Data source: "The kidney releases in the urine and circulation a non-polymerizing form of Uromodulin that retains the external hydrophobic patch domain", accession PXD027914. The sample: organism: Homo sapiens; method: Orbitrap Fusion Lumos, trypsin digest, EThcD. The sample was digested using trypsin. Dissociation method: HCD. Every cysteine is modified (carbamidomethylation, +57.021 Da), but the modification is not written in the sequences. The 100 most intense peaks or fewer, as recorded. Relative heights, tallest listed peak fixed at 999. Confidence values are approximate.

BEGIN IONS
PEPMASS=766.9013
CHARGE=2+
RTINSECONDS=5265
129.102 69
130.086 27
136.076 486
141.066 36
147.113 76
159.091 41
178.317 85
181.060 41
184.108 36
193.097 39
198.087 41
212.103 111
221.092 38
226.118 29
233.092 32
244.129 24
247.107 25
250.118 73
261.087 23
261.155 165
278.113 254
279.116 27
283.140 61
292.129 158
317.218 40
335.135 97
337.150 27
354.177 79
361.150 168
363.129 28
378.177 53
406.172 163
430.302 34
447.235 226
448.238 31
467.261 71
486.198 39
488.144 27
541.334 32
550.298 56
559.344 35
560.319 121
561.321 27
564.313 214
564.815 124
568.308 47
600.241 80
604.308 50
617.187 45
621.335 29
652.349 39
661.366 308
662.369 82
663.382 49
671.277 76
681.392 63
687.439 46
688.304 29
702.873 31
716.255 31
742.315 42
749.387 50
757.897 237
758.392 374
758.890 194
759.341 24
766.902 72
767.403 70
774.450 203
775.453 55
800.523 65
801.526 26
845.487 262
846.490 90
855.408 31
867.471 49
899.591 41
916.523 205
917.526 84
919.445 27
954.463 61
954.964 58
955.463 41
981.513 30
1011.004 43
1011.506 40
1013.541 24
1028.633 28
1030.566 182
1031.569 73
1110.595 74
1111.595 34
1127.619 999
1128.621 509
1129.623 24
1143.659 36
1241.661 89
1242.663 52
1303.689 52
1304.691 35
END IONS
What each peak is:
- y1, 147.113
- y2, 261.155
- y3, 447.235
- y4, 560.319
- y5, 661.366
- y6, 774.450
- y7, 845.487
- y8, 916.523
- y9, 1030.566
- y10, 1127.619
- y10^2, 564.313
- y11, 1241.661
- y11^2, 621.335
- y12^2, 702.873
- b3, 292.129
- b4, 406.172
- b7, 688.304
- b8, 759.341
- y1-18, 129.102
- y1-17, 130.086
- y2-17, 244.129
- y9-17, 1013.541
- y10-17, 1110.595
- b5-17, 486.198
- b6-17, 600.241
- b7-17, 671.277
- b8-17, 742.315
- a4, 378.177
- prec-18^2, 757.897
- internal NP-28, 184.108
- internal GY-28, 193.097
- internal NP, 212.103
- internal GY, 221.092
- internal YN-28, 250.118
- internal YN, 278.113
- internal PNA, 283.140
- internal GYN, 335.135
- internal PNAA, 354.177
- internal PNAAI, 467.261
- internal PNAAIT, 568.308
- imm Y, 136.076
- imm W, 159.091
- internal YN+i, 279.116
- y3+i, 448.238
- y4+i, 561.321
- y10^2+i, 564.815
- y5+i, 662.369
- prec-18^2+i, 758.392
- prec-18^2+2i, 758.890
- y6+i, 775.453
- y7+i, 846.490
- y8+i, 917.526
- y9+i, 1031.569
- y10-17+i, 1111.595
- y10+i, 1128.621
- y10+2i, 1129.623
- y11+i, 1242.663
Interpretation: AGYNPNAAITLWNK
Probability: 90%
Modifications: none
Elemental formula: C70H105N19O20
Monoisotopic mass: 1531.7783 Da
Intensity explained: 79%
Cleavages seen: 12 of 13
Measured neutral mass: 1531.788 Da